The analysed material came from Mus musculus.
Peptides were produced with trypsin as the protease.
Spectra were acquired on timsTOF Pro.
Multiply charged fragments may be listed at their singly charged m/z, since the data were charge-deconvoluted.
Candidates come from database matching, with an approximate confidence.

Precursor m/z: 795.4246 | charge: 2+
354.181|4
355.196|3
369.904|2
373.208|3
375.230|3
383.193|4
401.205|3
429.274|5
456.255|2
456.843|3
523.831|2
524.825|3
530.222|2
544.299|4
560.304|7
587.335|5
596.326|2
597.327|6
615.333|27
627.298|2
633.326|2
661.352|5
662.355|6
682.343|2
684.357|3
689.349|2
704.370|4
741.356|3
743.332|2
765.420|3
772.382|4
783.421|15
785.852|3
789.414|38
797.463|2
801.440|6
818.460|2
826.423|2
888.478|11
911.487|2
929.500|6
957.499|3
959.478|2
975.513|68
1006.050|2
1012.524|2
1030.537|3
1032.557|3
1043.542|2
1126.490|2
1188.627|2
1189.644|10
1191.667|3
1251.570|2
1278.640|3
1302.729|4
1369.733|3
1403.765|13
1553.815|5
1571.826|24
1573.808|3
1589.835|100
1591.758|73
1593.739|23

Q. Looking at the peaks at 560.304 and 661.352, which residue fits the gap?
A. Gap of 101.048 observed, consistent with residue mass 101.048 for threonine (T).

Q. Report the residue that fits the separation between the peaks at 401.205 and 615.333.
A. The observed gap, 214.128, agrees with the residue mass of lysine (K) with hydroxyisobutyrylation, 214.132.

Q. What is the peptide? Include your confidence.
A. ADTLK[hydroxyisobutyryl]SVQTGQDLK
Est. probability: 90%
Also possible: n/a

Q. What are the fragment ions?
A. y3 +DLK = 375.230, y5 +GQ = 560.304, y6 +T = 661.352, y7 +Q = 789.414, y8 +V = 888.478, y9 +S = 975.513, y10 +K[hydroxyisobutyryl] = 1189.644, y11 +L = 1302.729, y12 +T = 1403.765, b4 = 401.205, b5 +K[hydroxyisobutyryl] = 615.333, b7 +SV = 801.440, b8 +Q = 929.500, b9 +T = 1030.537, y7-NH3 = 772.382, y9-H2O = 957.499, b4-H2O = 383.193, b5-H2O = 597.327, b6-H2O = 684.357, b7-H2O = 783.421, b8-H2O = 911.487, b9-H2O = 1012.524, a4 = 373.208, precursor = 1589.835, int(TLK[hydroxyisobutyryl]) = 429.274, int(DTLK[hydroxyisobutyryl]) = 544.299